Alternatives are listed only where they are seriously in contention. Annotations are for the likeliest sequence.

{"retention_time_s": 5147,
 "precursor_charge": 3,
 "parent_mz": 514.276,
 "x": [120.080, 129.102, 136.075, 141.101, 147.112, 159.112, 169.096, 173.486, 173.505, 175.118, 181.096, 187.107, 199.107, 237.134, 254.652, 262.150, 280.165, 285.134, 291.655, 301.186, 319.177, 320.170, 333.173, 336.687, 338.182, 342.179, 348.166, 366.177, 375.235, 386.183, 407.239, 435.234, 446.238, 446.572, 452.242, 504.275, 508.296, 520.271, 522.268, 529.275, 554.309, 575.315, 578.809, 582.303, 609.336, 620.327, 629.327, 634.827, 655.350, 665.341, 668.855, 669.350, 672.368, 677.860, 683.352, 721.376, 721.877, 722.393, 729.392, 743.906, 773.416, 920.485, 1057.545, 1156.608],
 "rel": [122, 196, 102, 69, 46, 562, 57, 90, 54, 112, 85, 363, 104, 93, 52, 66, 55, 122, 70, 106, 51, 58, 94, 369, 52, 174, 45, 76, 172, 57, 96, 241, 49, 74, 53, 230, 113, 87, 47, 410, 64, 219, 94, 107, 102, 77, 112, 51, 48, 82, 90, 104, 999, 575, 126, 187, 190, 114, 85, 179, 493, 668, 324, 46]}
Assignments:
* 120.080 = imm(F)
* 159.112 = a2
* 169.096 = b2-H2O
* 175.118 = y1
* 181.096 = internal PT-H2O
* 187.107 = b2
* 199.107 = internal PT
* 237.134 = internal VH
* 262.150 = y2
* 285.134 = internal HF
* 320.170 = internal TVH-H2O
* 336.687 = y6²⁺
* 338.182 = internal TVH
* 375.235 = y3
* 386.183 = internal HFT
* 435.234 = b8²⁺
* 452.242 = y12³⁺
* 504.275 = y4
* 520.271 = y9-H2O²⁺
* 529.275 = y9²⁺
* 575.315 = y5
* 578.809 = y10²⁺
* 582.303 = internal PTVHF
* 620.327 = y11-H2O²⁺
* 629.327 = y11²⁺
* 668.855 = y12-H2O²⁺
* 669.350 = y12-NH3²⁺
* 672.368 = y6
* 677.860 = y12²⁺
* 683.352 = internal PTVHFT
* 721.376 = y13²⁺
* 721.877 = y13²⁺+i
* 773.416 = y7
* 920.485 = y8
* 1057.545 = y9
* 1156.608 = y10
Candidate sequences: {"VSPTVHFTPAEISR": "near certain"}
Modifications: none
Chemical formula: C69H109N19O21
Matched intensity: 77%
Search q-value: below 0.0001
Organism: Mus musculus
Precursor neutral mass: 1539.806 Da
Residues the ladder does not order: none

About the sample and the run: Sample source (organism): Mus musculus. Protease used: trypsin. Setup: Orbitrap Fusion Lumos, HCD.